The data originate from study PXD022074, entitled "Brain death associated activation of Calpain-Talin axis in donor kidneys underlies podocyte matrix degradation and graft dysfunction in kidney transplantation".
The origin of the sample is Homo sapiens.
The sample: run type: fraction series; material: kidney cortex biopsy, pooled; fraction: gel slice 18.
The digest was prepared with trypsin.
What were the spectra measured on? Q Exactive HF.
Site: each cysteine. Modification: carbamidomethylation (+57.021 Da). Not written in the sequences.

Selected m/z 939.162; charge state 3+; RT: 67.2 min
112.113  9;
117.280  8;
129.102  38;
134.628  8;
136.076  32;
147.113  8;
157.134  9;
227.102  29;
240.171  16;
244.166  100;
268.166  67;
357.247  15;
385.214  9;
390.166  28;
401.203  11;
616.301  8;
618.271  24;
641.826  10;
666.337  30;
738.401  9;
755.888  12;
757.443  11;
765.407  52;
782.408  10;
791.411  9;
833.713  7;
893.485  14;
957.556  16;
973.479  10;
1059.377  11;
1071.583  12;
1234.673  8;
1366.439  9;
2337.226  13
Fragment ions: 112.113 a1 | 129.102 y1-H2O | 136.076 Imm-Y | 147.113 y1 | 227.102 int. PE | 240.171 a2 | 244.166 y2 | 268.166 b2 | 357.247 y3 | 390.166 int. PEY | 401.203 int. TEAV | 641.826 b10^2 | 666.337 b5 | 755.888 b12^2 | 757.443 y7 | 765.407 b6 | 782.408 b13-H2O^2 | 791.411 b13^2 | 893.485 b7 | 957.556 y9 | 973.479 b16^2 | 1234.673 y11
Proposed peptide: (+26.02)-IQFHNVKPEYLDAYNSLTEAVLPK
Assignment confidence: probable
Lower-ranked matches: none
Mods: an acetaldehyde adduct on the N-terminus; Backbone bonds with an ion: 13 of 23; Protein: Protein NipSnap homolog 1 (NIPSNAP1, Q9BPW8); Residues: 74-97; Order taken from the database: I1-Q2, F3-N5, P8-Y10, L11-D12, Y14-N15, T18-V21